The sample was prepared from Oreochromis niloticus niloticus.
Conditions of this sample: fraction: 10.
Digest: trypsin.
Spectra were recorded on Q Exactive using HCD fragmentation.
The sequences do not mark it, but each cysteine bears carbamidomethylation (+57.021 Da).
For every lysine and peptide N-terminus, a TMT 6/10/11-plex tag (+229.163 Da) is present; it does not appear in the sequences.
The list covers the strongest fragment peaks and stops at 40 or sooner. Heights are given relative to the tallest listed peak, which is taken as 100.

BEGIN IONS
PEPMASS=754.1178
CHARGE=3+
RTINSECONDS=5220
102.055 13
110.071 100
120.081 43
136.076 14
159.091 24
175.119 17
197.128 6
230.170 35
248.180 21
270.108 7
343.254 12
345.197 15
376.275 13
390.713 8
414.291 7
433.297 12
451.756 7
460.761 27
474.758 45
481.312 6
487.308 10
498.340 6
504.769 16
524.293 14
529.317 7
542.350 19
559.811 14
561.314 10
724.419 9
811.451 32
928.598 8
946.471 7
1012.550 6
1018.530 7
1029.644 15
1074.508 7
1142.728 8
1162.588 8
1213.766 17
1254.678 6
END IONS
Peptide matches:
1. LAQPGDHVAITGIFLPLLR (prob. 99%)
Modifications: only the fixed ones | Error: +0.4 ppm | Cleavages seen: 11 of 18 | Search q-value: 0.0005 | Protein: DNA replication licensing factor MCM7 (MCM7, A0A669D380) | Position in protein: 278-296 | Measured neutral mass: 2259.332 Da | Order taken from the database: P4-D6, G12-L15, P16-L18
What each peak is: 175.119 (y(1) +R); 498.340 (y(4) +PLL); 928.598 (y(8)); 1029.644 (y(9) +T); 1142.728 (y(10) +I); 1213.766 (y(11) +A); 343.254 (b(1) +L); 414.291 (b(2) +A); 542.350 (b(3) +Q); 811.451 (b(6) +PGD); 474.758 (b(7)^2 +H); 524.293 (b(8)^2 +V); 559.811 (b(9)^2 +A); 481.312 (y(4)-NH3); 270.108 (int(PGD)); 110.071 (Imm-H); 120.081 (Imm-F); 230.170 (intact tag)